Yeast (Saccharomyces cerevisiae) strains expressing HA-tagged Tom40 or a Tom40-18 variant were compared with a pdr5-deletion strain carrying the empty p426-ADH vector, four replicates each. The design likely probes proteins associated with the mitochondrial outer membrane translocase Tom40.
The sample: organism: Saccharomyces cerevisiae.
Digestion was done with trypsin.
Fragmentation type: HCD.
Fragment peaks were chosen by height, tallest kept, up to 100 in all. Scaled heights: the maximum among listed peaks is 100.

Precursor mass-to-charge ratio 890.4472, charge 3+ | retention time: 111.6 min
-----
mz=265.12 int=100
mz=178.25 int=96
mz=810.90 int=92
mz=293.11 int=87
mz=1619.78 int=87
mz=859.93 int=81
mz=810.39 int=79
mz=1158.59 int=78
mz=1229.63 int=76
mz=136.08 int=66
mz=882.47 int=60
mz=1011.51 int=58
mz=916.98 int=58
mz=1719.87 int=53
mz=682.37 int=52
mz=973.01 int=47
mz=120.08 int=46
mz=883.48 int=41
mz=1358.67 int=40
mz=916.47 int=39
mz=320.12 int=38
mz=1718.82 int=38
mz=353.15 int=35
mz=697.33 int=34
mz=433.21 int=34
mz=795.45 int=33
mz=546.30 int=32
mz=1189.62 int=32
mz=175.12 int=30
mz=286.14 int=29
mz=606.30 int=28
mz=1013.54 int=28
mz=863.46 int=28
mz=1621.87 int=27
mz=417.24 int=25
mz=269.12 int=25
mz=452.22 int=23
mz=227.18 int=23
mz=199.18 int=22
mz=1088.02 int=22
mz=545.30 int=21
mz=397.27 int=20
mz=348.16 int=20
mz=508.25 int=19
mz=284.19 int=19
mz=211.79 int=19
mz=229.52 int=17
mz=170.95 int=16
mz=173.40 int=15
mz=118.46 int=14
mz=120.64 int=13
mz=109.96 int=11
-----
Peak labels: 175.12 -> y1+, 417.24 -> y3+, 545.30 -> y4+, 682.37 -> y5+, 795.45 -> y6+, 882.47 -> y7+, 1011.51 -> y8+, 1158.59 -> y9+, 1229.63 -> y10+, 1358.67 -> y11+, 1619.78 -> y14+, 810.39 -> y14++, 1718.82 -> y15+, 859.93 -> y15++, 916.47 -> y16++, 973.01 -> y17++, 293.11 -> b2+, 265.12 -> a2+, 199.18 -> int. LI-CO, 227.18 -> int. LI, 286.14 -> int. DGL, 320.12 -> int. FDG, 348.16 -> int. FEA, 433.21 -> int. FDGL, 508.25 -> int. HQLE, 120.08 -> immonium F, 136.08 -> immonium Y, 810.90 -> y14++ isotope, 916.98 -> y16++ isotope
Potential peptides:
* YEFDGLIIVGGFEAFESLHQLER (very strong, 99%)
PTMs: none
Molecular formula: C124H181N29O37
Calculated mass: 2668.3173 Da
Cleavages seen: 15 of 22
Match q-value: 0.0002
Order taken from the database: Y1-E2, F3-L6, G10-F12, L21-E22